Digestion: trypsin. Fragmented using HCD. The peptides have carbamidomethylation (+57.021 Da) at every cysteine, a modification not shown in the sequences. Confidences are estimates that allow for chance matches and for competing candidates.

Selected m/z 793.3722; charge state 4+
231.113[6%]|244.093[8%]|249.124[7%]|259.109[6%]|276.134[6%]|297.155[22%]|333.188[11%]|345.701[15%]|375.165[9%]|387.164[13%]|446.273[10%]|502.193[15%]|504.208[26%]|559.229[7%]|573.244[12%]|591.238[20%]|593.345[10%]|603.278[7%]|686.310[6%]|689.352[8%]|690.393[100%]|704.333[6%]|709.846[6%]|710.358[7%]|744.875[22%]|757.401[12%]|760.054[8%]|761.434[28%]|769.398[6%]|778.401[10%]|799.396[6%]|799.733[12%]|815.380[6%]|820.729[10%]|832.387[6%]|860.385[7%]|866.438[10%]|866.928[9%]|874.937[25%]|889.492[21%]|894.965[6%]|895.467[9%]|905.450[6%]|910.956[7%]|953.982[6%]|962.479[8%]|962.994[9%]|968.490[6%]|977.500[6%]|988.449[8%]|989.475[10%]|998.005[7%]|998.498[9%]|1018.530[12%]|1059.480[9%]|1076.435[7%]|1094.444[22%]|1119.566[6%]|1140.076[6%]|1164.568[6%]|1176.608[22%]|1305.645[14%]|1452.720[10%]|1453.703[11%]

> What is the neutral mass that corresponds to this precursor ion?
Applying (m/z − 1.00728) × 4 yields 3169.460 Da.

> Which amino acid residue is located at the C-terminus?
The residue is arginine (R).

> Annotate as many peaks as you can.
| m/z | ion |
|---|---|
| 333.19 | y3+ |
| 446.27 | y4+ |
| 593.35 | y5+ |
| 690.39 | y6+ |
| 345.70 | y6++ |
| 761.43 | y7+ |
| 889.49 | y8+ |
| 1018.53 | y9+ |
| 1119.57 | y10+ |
| 1176.61 | y11+ |
| 1305.65 | y12+ |
| 1452.72 | y13+ |
| 874.94 | y16++ |
| 989.48 | y19++ |
| 591.24 | b5+ |
| 1094.44 | b9+ |
| 259.11 | b2-H2O+ |
| 387.16 | b3-H2O+ |
| 502.19 | b4-H2O+ |
| 1076.44 | b9-H2O+ |
| 249.12 | a2+ |
| 244.09 | int. QD |
| 276.13 | int. FQ |
| 297.16 | int. PAQ |
| 375.17 | int. PYN |
| 504.21 | int. PYNE |
| 603.28 | int. PYNEV |

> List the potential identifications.
1. EFQDAPYNEVTGAPAQFEGTEQAPFLGSR(me) [high, 99%]

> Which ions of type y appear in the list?
y3, y4, y5, y6, y7, y8, y9, y10, y11, y12, y13, y16 and y19.